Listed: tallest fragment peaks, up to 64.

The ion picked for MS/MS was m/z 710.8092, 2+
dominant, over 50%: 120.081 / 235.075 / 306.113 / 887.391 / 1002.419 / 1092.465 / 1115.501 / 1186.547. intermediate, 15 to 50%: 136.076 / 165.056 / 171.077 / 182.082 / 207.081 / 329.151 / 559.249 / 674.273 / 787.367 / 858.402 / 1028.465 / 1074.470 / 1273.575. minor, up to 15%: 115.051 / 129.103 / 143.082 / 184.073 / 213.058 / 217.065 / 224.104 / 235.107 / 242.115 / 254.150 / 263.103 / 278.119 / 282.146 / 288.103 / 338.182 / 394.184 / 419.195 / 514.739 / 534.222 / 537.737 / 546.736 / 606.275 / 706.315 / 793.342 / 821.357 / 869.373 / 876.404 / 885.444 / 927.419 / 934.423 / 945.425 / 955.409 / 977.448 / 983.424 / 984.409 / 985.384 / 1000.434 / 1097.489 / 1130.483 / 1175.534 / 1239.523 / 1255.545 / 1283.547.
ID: M(+15.99)SALDGRETDFY [very high]
Modified residues: oxidation on M1
Monoisotopic mass: 1419.5976 Da
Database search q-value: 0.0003
Neutral mass: 1419.604 Da
Fragment ions:
120.081 imm(F)
136.076 imm(Y)
171.077 b2-64
182.082 y1
207.081 a2
217.065 b2-18
235.075 b2
235.107 internal-DF-28
242.115 b3-64
263.103 internal-DF
278.119 a3
288.103 b3-18
306.113 b3
329.151 y2
419.195 b4
534.222 b5
537.737 b10-18^2+
546.736 b10^2+
674.273 y5
869.373 y7-18
887.391 y7
977.448 b9
984.409 y8-18
985.384 y8-17
1002.419 y8
1028.465 b10-64
1092.465 b10
1097.489 y9-18
1115.501 y9
1175.534 b11-64
1186.547 y10
1273.575 y11

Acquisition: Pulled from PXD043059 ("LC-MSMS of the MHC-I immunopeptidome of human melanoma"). The sample originates from Homo sapiens. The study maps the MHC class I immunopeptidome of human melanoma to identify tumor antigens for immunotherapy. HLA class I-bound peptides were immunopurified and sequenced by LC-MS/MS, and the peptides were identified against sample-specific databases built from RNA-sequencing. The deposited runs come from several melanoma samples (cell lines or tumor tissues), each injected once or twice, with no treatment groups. Recorded for this sample: extract: MHC class I immunoprecipitated peptides. Undigested sample; no protease applied. The data come from orbitrap.